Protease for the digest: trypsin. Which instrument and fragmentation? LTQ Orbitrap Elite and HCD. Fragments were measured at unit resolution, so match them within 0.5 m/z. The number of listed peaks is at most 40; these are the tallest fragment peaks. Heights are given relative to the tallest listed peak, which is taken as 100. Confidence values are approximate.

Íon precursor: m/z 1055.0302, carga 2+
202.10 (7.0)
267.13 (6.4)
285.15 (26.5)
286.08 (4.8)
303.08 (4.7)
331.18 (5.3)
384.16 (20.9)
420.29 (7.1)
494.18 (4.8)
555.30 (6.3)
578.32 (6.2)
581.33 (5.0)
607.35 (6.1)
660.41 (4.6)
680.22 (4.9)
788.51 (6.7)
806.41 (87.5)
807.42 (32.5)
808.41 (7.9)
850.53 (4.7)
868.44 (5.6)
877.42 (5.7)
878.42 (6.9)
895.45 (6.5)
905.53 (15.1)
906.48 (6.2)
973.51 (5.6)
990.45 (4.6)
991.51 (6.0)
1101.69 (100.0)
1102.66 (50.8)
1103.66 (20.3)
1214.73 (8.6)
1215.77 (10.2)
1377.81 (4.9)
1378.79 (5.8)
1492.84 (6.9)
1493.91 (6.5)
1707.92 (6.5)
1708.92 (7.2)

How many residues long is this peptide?
Length: 20 residues.

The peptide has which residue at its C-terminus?
Residue: lysine (K).

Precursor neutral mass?
2108.046 Da, from (m/z − 1.00728) × 2.

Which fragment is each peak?
* 420.29 = y(4)
* 578.32 = y(6)
* 806.41 = y(8)
* 905.53 = y(9)
* 1101.69 = y(11)
* 1214.73 = y(12)
* 1377.81 = y(13)
* 1492.84 = y(14)
* 1707.92 = y(16)
* 202.10 = b(2)
* 303.08 = b(3)
* 895.45 = b(8)
* 788.51 = y(8)-H2O
* 285.15 = b(3)-H2O
* 384.16 = b(4)-H2O
* 877.42 = b(8)-H2O
* 878.42 = b(8)-NH3
* 990.45 = b(9)-H2O
* 991.51 = b(9)-NH3
* 807.42 = y(8) isotope
* 906.48 = y(9) isotope
* 1102.66 = y(11) isotope
* 1493.91 = y(14) isotope
* 1708.92 = y(16) isotope

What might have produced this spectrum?
NSTVSQDYIPVVPMGTSVSK
Certainty: 0.99

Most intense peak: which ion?
The ion y(11) gives the peak at m/z 1101.69; it corresponds to the last 11 residues (PVVPMGTSVSK), charge 1+.

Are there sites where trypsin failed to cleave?
No.

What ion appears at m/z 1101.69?
m/z 1101.69 is labelled y(11), which refers to the last 11 residues (PVVPMGTSVSK), charge 1+.